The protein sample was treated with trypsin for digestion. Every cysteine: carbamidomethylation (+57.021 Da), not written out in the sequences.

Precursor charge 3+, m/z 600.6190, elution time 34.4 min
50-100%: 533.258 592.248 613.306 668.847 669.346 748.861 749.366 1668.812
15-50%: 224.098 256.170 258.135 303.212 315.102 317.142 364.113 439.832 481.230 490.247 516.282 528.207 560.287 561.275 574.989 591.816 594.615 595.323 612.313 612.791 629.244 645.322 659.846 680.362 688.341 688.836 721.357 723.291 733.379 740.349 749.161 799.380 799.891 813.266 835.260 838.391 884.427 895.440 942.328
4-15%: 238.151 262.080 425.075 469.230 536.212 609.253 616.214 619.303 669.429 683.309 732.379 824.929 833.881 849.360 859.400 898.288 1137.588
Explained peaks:
y2: 303.212
y4: 595.323
y5: 732.379
y6: 895.440
y9++: 612.313
y10++: 668.847
y11++: 748.861
y12++: 799.380
y13: 1668.812
y8-NH3++: 560.287
y10-H2O++: 659.846
y11-NH3++: 740.349
prec-H2O+++: 594.615
y11++ iso1: 749.366
Ranking:
- MATCLSQLYHEYKR, probability 99%
PTMs: only the fixed ones
Formula: C78H122N22O23S2
Intensity explained: 29%
Bonds covered: 9 of 13
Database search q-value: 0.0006
Neutral mass: 1798.835 Da